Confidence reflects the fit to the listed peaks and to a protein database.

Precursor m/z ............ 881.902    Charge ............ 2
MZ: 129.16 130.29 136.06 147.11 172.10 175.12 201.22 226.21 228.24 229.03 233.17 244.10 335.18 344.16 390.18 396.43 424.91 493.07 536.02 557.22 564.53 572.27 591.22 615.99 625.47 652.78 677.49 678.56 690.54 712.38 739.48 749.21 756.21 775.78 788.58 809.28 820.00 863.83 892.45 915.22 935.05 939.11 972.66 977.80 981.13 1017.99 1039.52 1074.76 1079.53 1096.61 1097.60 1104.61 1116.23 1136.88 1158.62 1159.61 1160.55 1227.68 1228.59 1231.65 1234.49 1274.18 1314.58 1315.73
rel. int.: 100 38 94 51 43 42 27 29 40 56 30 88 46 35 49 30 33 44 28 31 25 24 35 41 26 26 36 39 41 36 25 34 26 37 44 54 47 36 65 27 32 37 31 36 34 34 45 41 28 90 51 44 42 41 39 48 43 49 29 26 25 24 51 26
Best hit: NGYNSMGFSQGGQFLR
Reliability: near certain, 99%
Modifications: none
Cleavages seen: 9 of 15
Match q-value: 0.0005
Observed mass: 1761.789 Da
Order not fixed by the main ion series: N1-G2, S9-Q10, G11-L15
Fragment matches: y1 = 175.12, y6 = 677.49, y8 = 892.45, y9 = 1039.52, y10 = 1096.61, y11 = 1227.68, y12 = 1314.58, b2 = 172.10, b3 = 335.18, y10-NH3 = 1079.53, Y immonium = 136.06, y10 isotope = 1097.60, y11 isotope = 1228.59, y12 isotope = 1315.73

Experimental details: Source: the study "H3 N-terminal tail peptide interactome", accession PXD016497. Species sampled: Xenopus laevis. Conditions of this sample: material: egg extract; extract: biotinylated H3.3 N-terminal tail peptide pull-down, streptavidin beads. Proteolysis was carried out with trypsin. Peptides were fragmented with HCD and the spectra were recorded on Orbitrap Fusion. The fragment scans are low resolution (about ±0.5 m/z).